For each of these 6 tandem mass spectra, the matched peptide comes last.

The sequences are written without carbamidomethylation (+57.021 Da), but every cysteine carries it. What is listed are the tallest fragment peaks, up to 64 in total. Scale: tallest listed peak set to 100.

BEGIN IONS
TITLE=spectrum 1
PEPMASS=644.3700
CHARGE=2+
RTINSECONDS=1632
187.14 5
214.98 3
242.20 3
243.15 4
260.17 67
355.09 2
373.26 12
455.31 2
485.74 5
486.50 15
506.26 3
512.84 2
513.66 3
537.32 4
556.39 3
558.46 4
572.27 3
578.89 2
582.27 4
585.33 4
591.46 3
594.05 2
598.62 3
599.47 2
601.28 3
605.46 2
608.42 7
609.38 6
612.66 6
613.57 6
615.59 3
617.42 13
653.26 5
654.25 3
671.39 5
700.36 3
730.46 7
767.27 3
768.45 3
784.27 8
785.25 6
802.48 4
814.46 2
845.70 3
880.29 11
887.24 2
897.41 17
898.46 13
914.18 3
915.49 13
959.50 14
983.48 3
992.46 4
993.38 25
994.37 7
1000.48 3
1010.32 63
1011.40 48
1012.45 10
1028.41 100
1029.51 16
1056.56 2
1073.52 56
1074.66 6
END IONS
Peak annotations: {"187.14": "a2", "242.20": "y2-H2O", "243.15": "y2-NH3", "260.17": "y2", "373.26": "y3", "486.50": "y4", "537.32": "y9²⁺", "617.42": "y5", "653.26": "b6-H2O", "671.39": "b6", "730.46": "y6", "784.27": "b7-H2O", "802.48": "b7", "897.41": "b8-H2O", "915.49": "b8", "959.50": "y8", "1000.48": "a9", "1028.41": "b9", "1029.51": "b9 isotope", "1056.56": "y9-NH3", "1073.52": "y9", "1074.66": "y9 isotope"}
Ranked matches:
  TLNNDIMLIKL (prob. 0.99)

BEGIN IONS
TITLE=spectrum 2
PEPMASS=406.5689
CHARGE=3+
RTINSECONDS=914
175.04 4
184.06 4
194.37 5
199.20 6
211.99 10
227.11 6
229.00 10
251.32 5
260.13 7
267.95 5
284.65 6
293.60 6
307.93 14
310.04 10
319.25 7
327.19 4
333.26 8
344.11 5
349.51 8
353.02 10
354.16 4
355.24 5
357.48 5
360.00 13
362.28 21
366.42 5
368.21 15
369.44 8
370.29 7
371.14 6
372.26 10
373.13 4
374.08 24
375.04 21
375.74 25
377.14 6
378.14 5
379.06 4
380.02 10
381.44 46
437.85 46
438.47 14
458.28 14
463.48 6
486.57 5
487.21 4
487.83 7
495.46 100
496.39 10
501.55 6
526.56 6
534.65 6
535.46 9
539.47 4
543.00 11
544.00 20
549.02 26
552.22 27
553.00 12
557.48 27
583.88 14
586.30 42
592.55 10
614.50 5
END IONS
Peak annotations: {"211.99": "b2-NH3", "229.00": "b2", "260.13": "y2", "307.93": "y5²⁺", "344.11": "b3", "381.44": "y6²⁺", "437.85": "y7²⁺", "495.46": "y8²⁺", "552.22": "y9²⁺", "586.30": "b5-H2O", "614.50": "y5"}
Ranked matches:
  NNDIM[+15.9949]LIKLK (prob. 0.99)

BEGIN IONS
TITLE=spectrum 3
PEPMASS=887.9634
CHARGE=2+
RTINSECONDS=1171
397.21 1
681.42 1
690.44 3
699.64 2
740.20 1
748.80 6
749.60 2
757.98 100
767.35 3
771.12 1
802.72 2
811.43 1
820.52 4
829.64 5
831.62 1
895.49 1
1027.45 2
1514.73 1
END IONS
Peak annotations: {"748.80": "y15-H2O²⁺", "757.98": "y15²⁺", "820.52": "b16-H2O²⁺", "829.64": "b16²⁺", "1027.45": "b9"}
Ranked matches:
  IFPPSDEQLKSGTASVV (prob. 0.90)

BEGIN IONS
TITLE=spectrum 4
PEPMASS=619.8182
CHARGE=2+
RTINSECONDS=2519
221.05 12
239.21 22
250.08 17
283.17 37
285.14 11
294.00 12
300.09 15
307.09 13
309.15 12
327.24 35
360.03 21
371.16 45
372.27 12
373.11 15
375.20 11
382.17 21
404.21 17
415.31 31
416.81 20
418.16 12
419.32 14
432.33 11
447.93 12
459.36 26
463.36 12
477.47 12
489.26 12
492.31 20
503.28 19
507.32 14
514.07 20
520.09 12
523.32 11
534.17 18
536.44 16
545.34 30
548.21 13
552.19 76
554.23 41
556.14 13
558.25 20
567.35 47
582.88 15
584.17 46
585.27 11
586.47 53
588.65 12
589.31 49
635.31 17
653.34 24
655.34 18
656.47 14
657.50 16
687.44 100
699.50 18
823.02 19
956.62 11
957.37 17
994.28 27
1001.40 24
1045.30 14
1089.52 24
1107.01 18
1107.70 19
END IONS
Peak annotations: {"360.03": "y3", "489.26": "y4", "534.17": "b5-H2O", "552.19": "b5", "586.47": "y5", "635.31": "b6-H2O", "653.34": "b6", "687.44": "y6", "994.28": "b9", "1089.52": "b10-H2O", "1107.70": "b10"}
Ranked matches:
  FVFGTTPEDIL (prob. 0.99)

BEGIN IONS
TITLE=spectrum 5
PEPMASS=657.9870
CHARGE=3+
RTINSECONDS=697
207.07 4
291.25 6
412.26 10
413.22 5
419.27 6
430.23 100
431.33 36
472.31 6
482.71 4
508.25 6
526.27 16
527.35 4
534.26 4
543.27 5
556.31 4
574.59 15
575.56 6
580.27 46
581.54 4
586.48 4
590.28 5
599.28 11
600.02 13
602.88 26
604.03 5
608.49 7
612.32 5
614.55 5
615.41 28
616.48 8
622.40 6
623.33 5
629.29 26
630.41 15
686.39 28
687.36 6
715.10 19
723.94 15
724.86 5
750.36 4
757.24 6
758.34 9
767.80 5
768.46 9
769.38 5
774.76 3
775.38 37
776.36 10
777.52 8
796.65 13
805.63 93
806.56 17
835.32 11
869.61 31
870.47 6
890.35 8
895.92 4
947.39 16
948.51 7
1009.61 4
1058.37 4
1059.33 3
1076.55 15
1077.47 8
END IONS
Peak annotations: {"207.07": "a2", "291.25": "y3", "419.27": "y4", "508.25": "b4-H2O", "526.27": "b4", "527.35": "b4 isotope", "580.27": "y15³⁺", "599.28": "b10²⁺", "602.88": "y11²⁺", "615.41": "y6", "616.48": "y6 isotope", "629.29": "y16³⁺", "723.94": "y13²⁺", "750.36": "b6-H2O", "758.34": "y7-NH3", "768.46": "b6 or b13-H2O²⁺", "775.38": "y7", "776.36": "y7 isotope", "805.63": "y14²⁺", "869.61": "y15²⁺", "890.35": "y8", "947.39": "y9", "948.51": "y9 isotope", "1076.55": "y10", "1077.47": "y10 isotope"}
Ranked matches:
  SFKYEIKEGDCPVQSGK (prob. 0.99)

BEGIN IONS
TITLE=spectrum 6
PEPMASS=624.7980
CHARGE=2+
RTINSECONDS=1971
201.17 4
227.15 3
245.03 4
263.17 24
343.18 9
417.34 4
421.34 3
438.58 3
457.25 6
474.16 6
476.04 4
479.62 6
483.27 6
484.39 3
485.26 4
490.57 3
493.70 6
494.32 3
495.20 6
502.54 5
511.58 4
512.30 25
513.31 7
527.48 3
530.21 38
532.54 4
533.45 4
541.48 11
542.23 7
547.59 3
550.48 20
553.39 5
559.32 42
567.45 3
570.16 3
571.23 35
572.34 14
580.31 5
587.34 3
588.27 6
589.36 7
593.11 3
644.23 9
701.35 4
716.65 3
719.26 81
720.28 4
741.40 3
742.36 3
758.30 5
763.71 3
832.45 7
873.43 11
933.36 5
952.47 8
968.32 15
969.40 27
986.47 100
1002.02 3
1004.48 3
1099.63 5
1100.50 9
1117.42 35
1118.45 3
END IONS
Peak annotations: {"245.03": "y2-H2O", "263.17": "y2", "512.30": "b5-H2O", "530.21": "b5", "587.34": "y5-H2O", "588.27": "y5-NH3", "644.23": "b6", "701.35": "y6-H2O", "719.26": "y6", "720.28": "y6 isotope", "741.40": "b7-NH3", "758.30": "b7", "832.45": "y7", "873.43": "b8", "933.36": "y8", "968.32": "b9-H2O", "969.40": "b9-NH3", "986.47": "b9", "1100.50": "b10-NH3", "1117.42": "b10", "1118.45": "b10 isotope"}
Ranked matches:
  NSNTLNNDIML (prob. 0.99)

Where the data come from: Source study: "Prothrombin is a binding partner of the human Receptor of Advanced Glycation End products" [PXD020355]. In terms of species, the sample is from Homo sapiens. Cleaved with chymotrypsin. These are CID spectra acquired on LTQ Orbitrap. Fragment m/z values are accurate only to about 0.5.